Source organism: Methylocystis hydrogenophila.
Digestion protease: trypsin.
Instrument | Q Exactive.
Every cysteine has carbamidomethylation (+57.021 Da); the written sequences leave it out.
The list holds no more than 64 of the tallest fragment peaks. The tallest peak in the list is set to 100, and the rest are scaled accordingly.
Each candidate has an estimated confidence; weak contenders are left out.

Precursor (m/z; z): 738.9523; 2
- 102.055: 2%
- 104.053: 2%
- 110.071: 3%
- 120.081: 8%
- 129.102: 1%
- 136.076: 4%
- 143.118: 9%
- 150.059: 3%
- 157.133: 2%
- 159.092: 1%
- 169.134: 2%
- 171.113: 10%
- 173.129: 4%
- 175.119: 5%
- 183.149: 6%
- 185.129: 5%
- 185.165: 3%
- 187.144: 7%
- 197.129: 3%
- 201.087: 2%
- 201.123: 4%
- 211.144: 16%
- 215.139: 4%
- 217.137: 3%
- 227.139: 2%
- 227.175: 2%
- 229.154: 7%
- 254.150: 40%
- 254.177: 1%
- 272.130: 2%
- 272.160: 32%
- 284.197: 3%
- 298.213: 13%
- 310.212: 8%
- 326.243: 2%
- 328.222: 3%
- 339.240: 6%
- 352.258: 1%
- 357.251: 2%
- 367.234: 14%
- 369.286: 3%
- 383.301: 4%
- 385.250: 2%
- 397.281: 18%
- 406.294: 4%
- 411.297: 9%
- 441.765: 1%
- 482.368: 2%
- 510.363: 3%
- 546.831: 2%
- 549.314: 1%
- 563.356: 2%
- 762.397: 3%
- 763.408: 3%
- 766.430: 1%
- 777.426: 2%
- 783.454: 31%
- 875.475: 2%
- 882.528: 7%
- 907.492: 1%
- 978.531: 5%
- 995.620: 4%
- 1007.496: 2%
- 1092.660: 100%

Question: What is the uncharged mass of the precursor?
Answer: 1475.890 Da, calculated as (m/z − 1.00728) × 2.

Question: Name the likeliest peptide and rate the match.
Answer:
1) GITIPIVPGIMPIR: secure, 99%

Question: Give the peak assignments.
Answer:
104.053,immonium M
143.118,a2
169.134,int(VP-CO)
171.113,b2
175.119,y1
183.149,int(IP-CO)
187.144,int(IT-CO)
197.129,int(VP)
211.144,int(IP)
215.139,int(IT)
254.150,b3-H2O
272.160,b3
310.212,int(PIV)
328.222,int(ITI)
357.251,a4
367.234,b4-H2O
385.250,b4
441.765,y8^2
546.831,y10^2
766.430,y7-NH3
783.454,y7
882.528,y8
995.620,y9
1092.660,b11

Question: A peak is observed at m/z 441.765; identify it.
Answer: m/z 441.765 represents y8^2, namely the last 8 residues (VPGIMPIR), charge 2+.

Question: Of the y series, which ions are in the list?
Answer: y1, y7, y8, y9 and y10.

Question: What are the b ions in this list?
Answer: b2, b3, b4 and b11.

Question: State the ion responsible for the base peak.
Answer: Identity of m/z 1092.660: b11 - the first 11 residues (GITIPIVPGIM), charge 1+.